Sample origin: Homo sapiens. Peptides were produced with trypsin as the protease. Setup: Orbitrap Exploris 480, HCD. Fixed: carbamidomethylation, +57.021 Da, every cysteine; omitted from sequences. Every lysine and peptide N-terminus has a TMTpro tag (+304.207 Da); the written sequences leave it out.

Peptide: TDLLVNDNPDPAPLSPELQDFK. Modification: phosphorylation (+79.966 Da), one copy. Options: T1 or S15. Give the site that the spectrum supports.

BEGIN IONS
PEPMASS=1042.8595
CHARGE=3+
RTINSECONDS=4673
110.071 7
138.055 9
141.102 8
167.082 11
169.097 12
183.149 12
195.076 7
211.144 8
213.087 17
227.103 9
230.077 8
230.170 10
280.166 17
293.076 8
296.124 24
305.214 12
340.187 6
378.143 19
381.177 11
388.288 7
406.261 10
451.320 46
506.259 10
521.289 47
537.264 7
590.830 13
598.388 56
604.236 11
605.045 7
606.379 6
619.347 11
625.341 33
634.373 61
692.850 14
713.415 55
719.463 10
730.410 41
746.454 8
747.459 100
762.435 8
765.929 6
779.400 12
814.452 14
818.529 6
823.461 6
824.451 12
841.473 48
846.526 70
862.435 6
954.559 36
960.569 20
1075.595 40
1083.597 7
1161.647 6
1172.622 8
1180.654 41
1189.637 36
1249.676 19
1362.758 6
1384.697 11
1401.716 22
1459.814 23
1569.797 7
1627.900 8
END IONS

Fits S15, not T1: b3+ at 634.373, b4+ at 747.459 and b5+ at 846.526. Modification site S15, peptide TDLLVNDNPDPAPLS[Phospho]PELQDFK.

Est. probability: 90%
Annotated peaks: 451.320 -> y1+ | 598.388 -> y2+ | 713.415 -> y3+ | 841.473 -> y4+ | 954.559 -> y5+ | 1083.597 -> y6+ | 1180.654 -> y7+ | 590.830 -> y7++ | 779.400 -> y10++ | 406.261 -> b1+ | 521.289 -> b2+ | 634.373 -> b3+ | 747.459 -> b4+ | 846.526 -> b5+ | 960.569 -> b6+ | 1075.595 -> b7+ | 1189.637 -> b8+ | 1401.716 -> b10+ | 1569.797 -> b12+ | 823.461 -> y4-H2O+ | 824.451 -> y4-NH3+ | 1249.676 -> y8-H3PO4+ | 625.341 -> y8-H3PO4++ | 1362.758 -> y9-H3PO4+ | 1459.814 -> y10-H3PO4+ | 730.410 -> y10-H3PO4++ | 765.929 -> y11-H3PO4++ | 1627.900 -> y12-H3PO4+ | 814.452 -> y12-H3PO4++ | 1172.622 -> b8-NH3+ | 1384.697 -> b10-NH3+ | 606.379 -> a3+ | 719.463 -> a4+ | 818.529 -> a5+ | 1161.647 -> a8+ | 141.102 -> int PA-CO | 169.097 -> int PA | 183.149 -> int PL-CO | 211.144 -> int PL | 213.087 -> int PD | 227.103 -> int PE | 230.077 -> int ND | 340.187 -> int PEL | 378.143 -> int PLS[Phospho] | 381.177 -> int PDPA | 604.236 -> int PLS[Phospho]PE | 305.214 -> intact tag